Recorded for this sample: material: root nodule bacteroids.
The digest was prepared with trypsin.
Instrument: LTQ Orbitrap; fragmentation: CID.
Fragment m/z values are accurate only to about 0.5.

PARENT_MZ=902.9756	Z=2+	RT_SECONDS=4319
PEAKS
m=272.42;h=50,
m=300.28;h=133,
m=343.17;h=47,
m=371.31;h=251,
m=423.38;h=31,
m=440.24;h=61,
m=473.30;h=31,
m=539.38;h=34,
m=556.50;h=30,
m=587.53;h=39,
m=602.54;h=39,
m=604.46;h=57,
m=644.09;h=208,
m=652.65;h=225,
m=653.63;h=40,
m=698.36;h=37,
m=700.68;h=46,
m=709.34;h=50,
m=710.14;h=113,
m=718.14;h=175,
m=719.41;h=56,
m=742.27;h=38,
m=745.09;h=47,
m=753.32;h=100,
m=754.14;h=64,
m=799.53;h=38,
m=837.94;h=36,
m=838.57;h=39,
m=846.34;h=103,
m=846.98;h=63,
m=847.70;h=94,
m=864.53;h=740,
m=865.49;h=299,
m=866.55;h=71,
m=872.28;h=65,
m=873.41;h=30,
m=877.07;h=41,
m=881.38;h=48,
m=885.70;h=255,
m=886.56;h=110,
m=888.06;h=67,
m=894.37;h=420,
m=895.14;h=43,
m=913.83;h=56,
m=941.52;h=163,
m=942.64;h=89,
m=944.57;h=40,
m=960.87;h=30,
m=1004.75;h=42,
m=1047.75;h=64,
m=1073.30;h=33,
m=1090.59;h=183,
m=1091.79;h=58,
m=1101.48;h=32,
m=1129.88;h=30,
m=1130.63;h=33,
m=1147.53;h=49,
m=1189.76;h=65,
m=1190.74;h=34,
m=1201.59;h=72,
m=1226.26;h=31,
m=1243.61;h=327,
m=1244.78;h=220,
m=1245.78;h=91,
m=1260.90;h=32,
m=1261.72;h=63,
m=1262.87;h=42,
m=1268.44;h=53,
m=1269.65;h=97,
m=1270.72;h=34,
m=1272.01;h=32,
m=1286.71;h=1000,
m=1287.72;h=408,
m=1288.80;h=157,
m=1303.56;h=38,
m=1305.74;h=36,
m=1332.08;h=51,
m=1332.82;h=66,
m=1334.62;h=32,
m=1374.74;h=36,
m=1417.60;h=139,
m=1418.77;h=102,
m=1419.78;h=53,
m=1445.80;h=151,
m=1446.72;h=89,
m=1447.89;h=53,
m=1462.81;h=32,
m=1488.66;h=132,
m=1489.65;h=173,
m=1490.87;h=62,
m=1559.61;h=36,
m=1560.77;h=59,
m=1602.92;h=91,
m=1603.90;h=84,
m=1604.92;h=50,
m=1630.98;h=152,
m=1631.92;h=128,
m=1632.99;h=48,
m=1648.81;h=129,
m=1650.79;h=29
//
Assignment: IWAMPVSRPYMLNAR [confident]
Modifications: none | Formula: C82H129N23O19S2 | Cleavages seen: 9 of 14 | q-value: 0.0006
Labelled peaks:
| m/z | ion |
|---|---|
| 300.28 | b2 |
| 371.31 | b3 |
| 473.30 | y4 |
| 604.46 | y5 |
| 652.65 | y11^2 |
| 698.36 | b6 |
| 718.14 | y12^2 |
| 864.53 | y7 |
| 865.49 | y7 isotope |
| 894.37 | p-18^2 |
| 941.52 | b8 |
| 942.64 | b8 isotope |
| 1090.59 | y9-17 |
| 1189.76 | y10-17 |
| 1190.74 | y10-17 isotope |
| 1201.59 | b10 |
| 1286.71 | y11-17 |
| 1287.72 | y11-17 isotope |
| 1332.82 | b11 |
| 1445.80 | b12 |
| 1446.72 | b12 isotope |
| 1602.92 | a14 |
| 1630.98 | b14 |
| 1631.92 | b14 isotope |